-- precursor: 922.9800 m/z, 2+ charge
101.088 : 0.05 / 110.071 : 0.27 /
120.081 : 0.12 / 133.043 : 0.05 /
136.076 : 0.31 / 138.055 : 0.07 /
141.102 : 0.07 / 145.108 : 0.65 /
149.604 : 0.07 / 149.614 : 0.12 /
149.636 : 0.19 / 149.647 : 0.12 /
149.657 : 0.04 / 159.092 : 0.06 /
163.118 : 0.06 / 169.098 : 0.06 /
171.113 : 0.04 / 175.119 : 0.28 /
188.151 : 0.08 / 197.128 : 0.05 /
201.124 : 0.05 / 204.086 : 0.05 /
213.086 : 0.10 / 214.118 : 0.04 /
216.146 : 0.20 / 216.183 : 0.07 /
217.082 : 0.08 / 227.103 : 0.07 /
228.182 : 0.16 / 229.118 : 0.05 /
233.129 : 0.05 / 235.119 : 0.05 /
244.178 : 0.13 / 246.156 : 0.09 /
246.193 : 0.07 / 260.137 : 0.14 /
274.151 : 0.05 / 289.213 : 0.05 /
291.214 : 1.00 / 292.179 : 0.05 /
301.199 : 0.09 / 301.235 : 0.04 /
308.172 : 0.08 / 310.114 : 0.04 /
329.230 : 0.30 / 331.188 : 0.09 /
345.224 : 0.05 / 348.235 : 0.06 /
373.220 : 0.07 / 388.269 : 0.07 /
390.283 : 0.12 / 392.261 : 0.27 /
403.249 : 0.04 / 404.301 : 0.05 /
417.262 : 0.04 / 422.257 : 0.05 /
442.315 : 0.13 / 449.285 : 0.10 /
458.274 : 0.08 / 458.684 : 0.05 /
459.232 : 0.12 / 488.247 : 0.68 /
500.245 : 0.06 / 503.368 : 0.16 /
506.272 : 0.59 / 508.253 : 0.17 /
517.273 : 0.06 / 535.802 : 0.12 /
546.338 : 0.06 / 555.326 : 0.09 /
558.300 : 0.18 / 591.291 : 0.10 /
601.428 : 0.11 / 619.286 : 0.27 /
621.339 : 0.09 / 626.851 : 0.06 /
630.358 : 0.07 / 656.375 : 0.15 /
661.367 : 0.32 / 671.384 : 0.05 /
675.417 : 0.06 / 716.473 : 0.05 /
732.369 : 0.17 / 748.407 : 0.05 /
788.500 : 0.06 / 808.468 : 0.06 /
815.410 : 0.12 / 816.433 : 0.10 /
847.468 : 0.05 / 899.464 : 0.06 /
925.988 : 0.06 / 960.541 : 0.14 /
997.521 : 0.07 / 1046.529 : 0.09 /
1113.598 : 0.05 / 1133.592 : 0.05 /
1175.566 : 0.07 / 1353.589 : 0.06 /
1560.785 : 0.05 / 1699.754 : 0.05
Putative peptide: (itraq4)-VEDMLTLNETYTK(itraq4)
Estimated probability: 99%
Mods: an iTRAQ 4-plex tag on the N-terminus and an iTRAQ 4-plex tag on K13; Molecular formula: C75[13C]6H133N17[15N]2O27S; Calculated mass: 1843.9481 Da; From protein: Dynein axonemal heavy chain 8 (Dnah8, Q91XQ0); Protein positions: 985-997; Precursor neutral mass: 1843.945 Da; Residues whose order the peaks leave open: T6-L7, N8-E9
Fragment annotation:
ion	m/z
immonium Y	136.08
whole tag	145.11
a1	216.18
b1	244.18
y1	291.21
a2	345.22
b2	373.22
y2	392.26
b3	488.25
y3	555.33
a4	591.29
b4	619.29
y4	656.38
b5	732.37
b6-H2O	815.41
y6	899.46
y8	1113.60

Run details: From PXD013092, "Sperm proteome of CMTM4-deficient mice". The biological material was derived from Mus musculus. Cleaved with trypsin. Acquisition was done on Q Exactive.